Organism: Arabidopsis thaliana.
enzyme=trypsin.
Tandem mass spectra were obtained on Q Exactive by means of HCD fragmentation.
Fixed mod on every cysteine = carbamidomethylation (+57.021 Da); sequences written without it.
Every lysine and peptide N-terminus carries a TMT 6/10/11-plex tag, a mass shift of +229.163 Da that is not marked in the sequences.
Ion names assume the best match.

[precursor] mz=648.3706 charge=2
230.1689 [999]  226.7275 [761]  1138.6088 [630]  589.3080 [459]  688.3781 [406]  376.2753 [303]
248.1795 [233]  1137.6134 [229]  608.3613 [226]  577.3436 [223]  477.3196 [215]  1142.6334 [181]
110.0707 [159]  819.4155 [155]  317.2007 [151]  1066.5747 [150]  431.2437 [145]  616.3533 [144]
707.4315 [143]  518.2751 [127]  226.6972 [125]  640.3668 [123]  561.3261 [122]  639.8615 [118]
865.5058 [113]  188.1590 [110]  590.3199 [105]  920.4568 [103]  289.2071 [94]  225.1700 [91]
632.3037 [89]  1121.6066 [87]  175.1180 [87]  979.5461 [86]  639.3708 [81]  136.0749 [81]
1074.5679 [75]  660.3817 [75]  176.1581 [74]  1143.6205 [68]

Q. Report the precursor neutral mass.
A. The m/z less the proton mass (1.00728), all multiplied by 2, is 1294.727 Da.

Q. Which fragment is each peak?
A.
376.2753 → y_1
477.3196 → y_2
608.3613 → y_3
707.4315 → y_4
865.5058 → y_6
979.5461 → y_7
317.2007 → b_1
431.2437 → b_2
518.2751 → b_3
589.3080 → b_4
688.3781 → b_5
819.4155 → b_6
920.4568 → b_7
289.2071 → a_1
660.3817 → a_5
639.3708 → p-H2O 2+
639.8615 → p-NH3 2+
230.1689 → intact tag
590.3199 → b_4 M+1
640.3668 → p-NH3 2+ M+1

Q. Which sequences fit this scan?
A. SNSAVMTK, probability 0.99

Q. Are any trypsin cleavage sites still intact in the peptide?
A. None present.